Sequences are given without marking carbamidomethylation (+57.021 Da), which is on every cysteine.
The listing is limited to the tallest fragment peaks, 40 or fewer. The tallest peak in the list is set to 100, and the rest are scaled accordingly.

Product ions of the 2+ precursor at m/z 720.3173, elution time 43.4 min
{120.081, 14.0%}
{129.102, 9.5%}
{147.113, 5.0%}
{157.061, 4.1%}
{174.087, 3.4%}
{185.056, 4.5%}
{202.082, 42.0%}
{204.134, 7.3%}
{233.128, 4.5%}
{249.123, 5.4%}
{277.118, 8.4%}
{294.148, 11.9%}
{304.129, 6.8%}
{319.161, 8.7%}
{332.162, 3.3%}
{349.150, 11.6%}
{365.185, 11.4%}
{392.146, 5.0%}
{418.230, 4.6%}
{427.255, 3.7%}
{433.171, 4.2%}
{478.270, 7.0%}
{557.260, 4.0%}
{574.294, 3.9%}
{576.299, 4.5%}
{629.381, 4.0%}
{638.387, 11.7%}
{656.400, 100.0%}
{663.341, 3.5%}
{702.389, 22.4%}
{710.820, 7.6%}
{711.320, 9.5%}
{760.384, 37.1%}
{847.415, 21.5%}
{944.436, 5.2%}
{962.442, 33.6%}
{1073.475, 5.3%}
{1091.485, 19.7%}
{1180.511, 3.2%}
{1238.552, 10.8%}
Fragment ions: y1 +K 147.11, y2 +G 204.13, y3 +D 319.16, y4 +V 418.23, y6 +GT 576.30, y8 +PS 760.38, y9 +S 847.42, y10 +D 962.44, y11 +E 1091.49, y12 +F 1238.55, b2 +SN 202.08, b3 +F 349.15, y1-H2O 129.10, y10-H2O 944.44, y11-H2O 1073.48, b2-NH3 185.06, a2 174.09, internal FE-CO 249.12, internal FE 277.12, internal FED 392.15, internal PSGTVD 557.26, immonium F 120.08
Call: SNFEDSPSGTVDGK 99%
Mass error: -0.8 ppm; Matched intensity: 55%; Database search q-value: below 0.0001

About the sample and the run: enzyme=trypsin. The peptide ions were fragmented by HCD; the mass spectrometer was Orbitrap Exploris 480.